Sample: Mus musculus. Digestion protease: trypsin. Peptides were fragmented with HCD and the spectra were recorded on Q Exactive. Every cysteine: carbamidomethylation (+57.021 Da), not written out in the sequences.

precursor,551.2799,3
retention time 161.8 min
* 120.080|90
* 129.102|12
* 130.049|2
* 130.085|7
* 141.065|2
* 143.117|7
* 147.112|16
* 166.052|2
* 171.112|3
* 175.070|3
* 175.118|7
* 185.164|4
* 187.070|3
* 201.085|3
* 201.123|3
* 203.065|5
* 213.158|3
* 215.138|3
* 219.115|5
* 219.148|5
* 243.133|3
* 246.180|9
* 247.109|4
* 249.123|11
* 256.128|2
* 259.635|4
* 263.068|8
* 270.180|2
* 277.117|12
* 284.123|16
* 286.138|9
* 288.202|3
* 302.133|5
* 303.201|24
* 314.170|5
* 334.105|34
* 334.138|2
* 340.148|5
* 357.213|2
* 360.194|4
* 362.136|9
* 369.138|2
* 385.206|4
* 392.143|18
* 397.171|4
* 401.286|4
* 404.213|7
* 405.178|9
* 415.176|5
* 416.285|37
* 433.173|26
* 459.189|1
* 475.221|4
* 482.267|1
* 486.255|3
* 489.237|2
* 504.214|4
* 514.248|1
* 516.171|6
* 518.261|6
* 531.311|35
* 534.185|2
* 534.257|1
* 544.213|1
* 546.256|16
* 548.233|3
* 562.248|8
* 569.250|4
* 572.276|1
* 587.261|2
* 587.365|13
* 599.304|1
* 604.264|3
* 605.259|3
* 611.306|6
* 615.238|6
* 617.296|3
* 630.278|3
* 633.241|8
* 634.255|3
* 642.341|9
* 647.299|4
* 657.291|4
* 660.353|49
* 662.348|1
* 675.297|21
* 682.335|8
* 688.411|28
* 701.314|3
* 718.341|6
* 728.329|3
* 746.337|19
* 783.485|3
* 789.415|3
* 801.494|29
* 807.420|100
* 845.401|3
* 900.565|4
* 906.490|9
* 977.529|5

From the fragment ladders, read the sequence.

A precursor at m/z 551.2799 with charge 3+ means a neutral mass of 1650.818 Da.

Starting from water plus a proton (19.018), the y series reads from the C-terminus:
y1 147.112: +128.094 = K
y2 246.180: +99.068 = V
y3 303.201: +57.021 = G
y4 416.285: +113.084 = L/I
y5 531.311: +115.026 = D
y6 660.353: +129.042 = E
y7 807.420: +147.067 = F
y8 906.490: +99.070 = V
y9 977.529: +71.039 = A
From the last y ion up to MH+: 674.30 = an unread stretch

The b series goes from the N-terminus, and its starting value is a proton (1.007):
b 187.070: +186.063 = a mass that would fit W, or A + D, or E + G
b 334.105: +147.035 = M(+15.99)
b 433.173: +99.068 = V
b 546.256: +113.083 = L/I
b 675.297: +129.041 = E
b 746.337: +71.040 = A
b 845.401: +99.064 = V

Sequence with mass gaps: <gap 186.063>M(ox)VLEAVFEDLGVK. I and L are not distinguished.

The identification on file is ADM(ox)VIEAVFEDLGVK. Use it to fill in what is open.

- AD: calculated 186.064, observed 186.063
Total: 1650.817 Da calculated, 1650.818 Da from the precursor.

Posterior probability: 99%
Fragment matches:
120.080  imm. F
129.102  y(1)-H2O
130.085  y(1)-NH3
143.117  AV-CO internal
147.112  y(1)
171.112  AV internal
185.164  VI-CO internal
187.070  b(2)
201.085  EA internal
213.158  VI internal
215.138  IE-CO internal
219.115  M(ox)V-CO internal
243.133  IE internal
246.180  y(2)
247.109  M(ox)V internal
249.123  FE-CO internal
263.068  DM(ox) internal
270.180  LGV internal
277.117  FE internal
286.138  DLG internal
303.201  y(3)
314.170  IEA internal
334.105  b(3)
360.194  M(ox)VI internal
362.136  DM(ox)V internal
385.206  DLGV internal
392.143  FED internal
404.213  y(7) 2+
405.178  a(4)
416.285  y(4)
433.173  b(4)
475.221  DM(ox)VI internal
489.237  M(ox)VIE internal
518.261  a(5)
531.311  y(5)
546.256  b(5)
642.341  y(6)-H2O
647.299  a(6)
657.291  b(6)-H2O
660.353  y(6)
675.297  b(6)
682.335  b(7)-CH4SO
718.341  a(7)
728.329  b(7)-H2O
746.337  b(7)
789.415  y(7)-H2O
807.420  y(7)
845.401  b(8)
906.490  y(8)
977.529  y(9)